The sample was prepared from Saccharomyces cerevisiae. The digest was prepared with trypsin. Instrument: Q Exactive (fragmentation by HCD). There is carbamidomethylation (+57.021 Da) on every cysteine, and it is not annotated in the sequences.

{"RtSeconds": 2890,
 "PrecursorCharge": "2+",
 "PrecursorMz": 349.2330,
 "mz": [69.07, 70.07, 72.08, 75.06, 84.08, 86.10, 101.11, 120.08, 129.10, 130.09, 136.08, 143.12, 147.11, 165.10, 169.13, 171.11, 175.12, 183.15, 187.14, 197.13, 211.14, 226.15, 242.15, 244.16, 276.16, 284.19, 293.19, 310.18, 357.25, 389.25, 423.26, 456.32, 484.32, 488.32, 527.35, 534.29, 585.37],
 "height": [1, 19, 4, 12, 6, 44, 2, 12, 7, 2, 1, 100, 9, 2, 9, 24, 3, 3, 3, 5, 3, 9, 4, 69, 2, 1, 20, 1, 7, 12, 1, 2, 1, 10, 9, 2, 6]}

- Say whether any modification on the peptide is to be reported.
  No modification to report.

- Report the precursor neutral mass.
  Result 696.451 Da; calc: (m/z − 1.00728) × 2.

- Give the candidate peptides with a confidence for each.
  GIAVIPK, 0.98

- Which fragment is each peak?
  imm. P (70.07) | imm. V (72.08) | imm. K-NH3 (84.08) | imm. L/I (86.10) | imm. K (101.11) | y1-H2O+ (129.10) | y1-NH3+ (130.09) | a2+ (143.12) | y1+ (147.11) | b2+ (171.11) | internal IP-CO (183.15) | internal IP (211.14) | y2-H2O+ (226.15) | b3+ (242.15) | y2+ (244.16) | y3+ (357.25) | y4+ (456.32) | y5+ (527.35)

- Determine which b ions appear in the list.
  b2 and b3.

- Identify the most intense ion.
  m/z 143.12 is identified as a2+, representing the first 2 residues (GI), charge 1+, minus CO.

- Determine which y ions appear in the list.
  y1, y2, y3, y4 and y5.

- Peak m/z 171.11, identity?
  Peak at m/z 171.11, assigned b2+: the first 2 residues (GI), charge 1+.